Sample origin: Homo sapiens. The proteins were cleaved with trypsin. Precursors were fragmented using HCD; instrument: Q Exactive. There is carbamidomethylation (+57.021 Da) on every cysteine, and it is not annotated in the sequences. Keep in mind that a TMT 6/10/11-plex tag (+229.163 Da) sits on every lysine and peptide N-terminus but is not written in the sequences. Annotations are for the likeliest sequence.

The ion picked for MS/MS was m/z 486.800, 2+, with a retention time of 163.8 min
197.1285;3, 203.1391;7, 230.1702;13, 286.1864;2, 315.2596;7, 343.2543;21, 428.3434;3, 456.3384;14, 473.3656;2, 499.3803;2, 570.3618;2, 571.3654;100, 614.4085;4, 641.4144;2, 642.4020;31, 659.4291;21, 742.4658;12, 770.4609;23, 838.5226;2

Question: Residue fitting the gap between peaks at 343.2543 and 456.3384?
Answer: A gap of 113.0841 fits leucine or isoleucine (L/I), residue mass 113.0841.

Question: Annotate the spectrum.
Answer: y2 +LA (203.1391), b1 +L (343.2543), b2 +L (456.3384), b3 +D (571.3654), b4 +A (642.4020), b5 +Q (770.4609), a1 (315.2596), a2 (428.3434), a4 (614.4085), a5 (742.4658), whole tag (230.1702)

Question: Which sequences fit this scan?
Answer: LLDAQLA
Assignment confidence: confident

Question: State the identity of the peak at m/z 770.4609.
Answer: The ion b5 gives the peak at m/z 770.4609; it corresponds to the first 5 residues (LLDAQ), charge 1+.

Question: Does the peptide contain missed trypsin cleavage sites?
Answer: The peptide contains none.

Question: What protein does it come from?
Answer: Plectin (PLEC, Q15149), residues 3936 to 3942; it is shared, with other genes numbering 1.